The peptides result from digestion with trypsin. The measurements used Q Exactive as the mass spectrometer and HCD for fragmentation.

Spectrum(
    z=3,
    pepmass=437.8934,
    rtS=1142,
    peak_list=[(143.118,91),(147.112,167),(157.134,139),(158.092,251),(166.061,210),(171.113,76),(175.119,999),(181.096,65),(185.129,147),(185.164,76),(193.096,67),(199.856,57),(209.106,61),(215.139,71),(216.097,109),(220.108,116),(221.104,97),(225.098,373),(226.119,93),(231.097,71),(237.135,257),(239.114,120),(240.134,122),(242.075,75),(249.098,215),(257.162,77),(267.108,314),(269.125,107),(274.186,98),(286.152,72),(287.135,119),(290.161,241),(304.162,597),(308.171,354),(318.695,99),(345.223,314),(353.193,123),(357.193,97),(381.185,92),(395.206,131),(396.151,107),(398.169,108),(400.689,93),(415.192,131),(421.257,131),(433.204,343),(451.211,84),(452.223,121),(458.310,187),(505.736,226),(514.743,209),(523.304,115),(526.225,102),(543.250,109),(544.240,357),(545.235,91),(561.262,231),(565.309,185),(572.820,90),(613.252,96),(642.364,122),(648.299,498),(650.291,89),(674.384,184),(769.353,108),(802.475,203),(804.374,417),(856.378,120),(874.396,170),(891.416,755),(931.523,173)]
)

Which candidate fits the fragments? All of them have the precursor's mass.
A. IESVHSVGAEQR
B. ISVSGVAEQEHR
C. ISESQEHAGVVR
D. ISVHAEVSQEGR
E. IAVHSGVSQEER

Candidate E, IAVHSGVSQEER. Compare the matched b and y ions: 1 for A, 2 for B, 2 for C, 3 for D and 11 for E.

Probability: 0.99
Peak identities: 175.119 [y1 +R], 304.162 [y2 +E], 433.204 [y3 +E], 561.262 [y4 +Q], 648.299 [y5 +S], 804.374 [y7 +GV], 891.416 [y8 +S], 514.743 [y9 2+ +H], 185.129 [b2 +IA], 421.257 [b4 +VH], 565.309 [b6 +SG], 158.092 [y1-NH3], 286.152 [y2-H2O], 287.135 [y2-NH3], 415.192 [y3-H2O], 543.250 [y4-H2O], 544.240 [y4-NH3], 874.396 [y8-NH3], 505.736 [y9-H2O 2+], 157.134 [a2], 143.118 [AV-CO internal], 171.113 [AV internal], 216.097 [SQ internal], 225.098 [HS internal], 237.135 [VH internal], 308.171 [AVH internal], 381.185 [VHSG internal], 395.206 [AVHS internal]